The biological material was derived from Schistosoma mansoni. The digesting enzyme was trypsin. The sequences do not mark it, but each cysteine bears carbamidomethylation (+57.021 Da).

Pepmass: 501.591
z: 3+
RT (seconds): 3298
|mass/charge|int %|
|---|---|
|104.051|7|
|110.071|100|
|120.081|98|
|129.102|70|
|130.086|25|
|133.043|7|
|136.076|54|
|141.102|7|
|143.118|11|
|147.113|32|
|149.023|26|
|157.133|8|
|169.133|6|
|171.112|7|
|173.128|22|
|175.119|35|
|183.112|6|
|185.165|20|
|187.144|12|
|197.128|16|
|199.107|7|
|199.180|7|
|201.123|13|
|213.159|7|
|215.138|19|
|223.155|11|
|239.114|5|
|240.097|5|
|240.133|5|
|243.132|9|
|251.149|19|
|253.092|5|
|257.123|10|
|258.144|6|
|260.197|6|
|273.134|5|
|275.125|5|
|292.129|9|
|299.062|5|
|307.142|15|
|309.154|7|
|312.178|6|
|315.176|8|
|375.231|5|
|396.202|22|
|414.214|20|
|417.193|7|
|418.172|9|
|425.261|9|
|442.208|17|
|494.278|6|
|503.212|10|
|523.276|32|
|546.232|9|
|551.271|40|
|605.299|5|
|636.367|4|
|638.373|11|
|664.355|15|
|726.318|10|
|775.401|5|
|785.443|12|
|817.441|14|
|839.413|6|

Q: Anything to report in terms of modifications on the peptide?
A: No modifications to list.

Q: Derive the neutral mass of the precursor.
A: M = (m/z − 1.00728) × 3 = 1501.751 Da.

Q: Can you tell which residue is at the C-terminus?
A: Lysine, i.e. K.

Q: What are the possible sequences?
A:
  HLYHLLYQQCK	firm, 99%

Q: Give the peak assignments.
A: 147.11 y1, 307.14 y2, 726.32 y5, 839.41 y6, 251.15 b2, 414.21 b3, 551.27 b4, 664.36 b5, 129.10 y1-18, 130.09 y1-17, 417.19 y3-18, 418.17 y3-17, 546.23 y4-17, 396.20 b3-18, 223.16 a2, 523.28 a4, 110.07 imm. H, 133.04 imm. C(cam), 136.08 imm. Y

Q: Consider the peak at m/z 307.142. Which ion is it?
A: Ion: y2. m/z: 307.142. Corresponds to the last 2 residues (CK), charge 1+.